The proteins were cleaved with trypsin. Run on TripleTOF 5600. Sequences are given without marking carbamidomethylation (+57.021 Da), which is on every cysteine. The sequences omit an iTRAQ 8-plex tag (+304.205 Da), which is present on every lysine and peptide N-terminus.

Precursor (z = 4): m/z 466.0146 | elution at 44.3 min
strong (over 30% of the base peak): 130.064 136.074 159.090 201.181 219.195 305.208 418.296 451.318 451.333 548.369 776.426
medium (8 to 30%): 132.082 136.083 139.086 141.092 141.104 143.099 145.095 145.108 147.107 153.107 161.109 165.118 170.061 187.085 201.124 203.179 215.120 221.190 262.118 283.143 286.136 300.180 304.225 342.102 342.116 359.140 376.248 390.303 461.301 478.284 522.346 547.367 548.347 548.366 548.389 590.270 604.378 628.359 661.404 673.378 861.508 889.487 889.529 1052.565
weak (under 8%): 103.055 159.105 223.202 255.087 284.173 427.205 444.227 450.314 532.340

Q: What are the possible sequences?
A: LWGDIYFNPK
Probability correct: 99%

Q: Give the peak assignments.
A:
Imm-Y: 136.07
Imm-W: 159.09
a1+: 390.30
b1+: 418.30
y1+: 451.32
y2+: 548.37
b2+: 604.38
b3+: 661.40
b4+: 776.43
b6+: 1052.57

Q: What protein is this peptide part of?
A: 116 kDa U5 small nuclear ribonucleoprotein component (Eftud2, O08810), residues 342 to 351.

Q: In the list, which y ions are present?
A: y1 and y2.

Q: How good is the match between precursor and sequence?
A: m/z calculated: 466.0172. Resulting error: -5.5 ppm.

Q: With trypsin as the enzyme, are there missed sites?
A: None.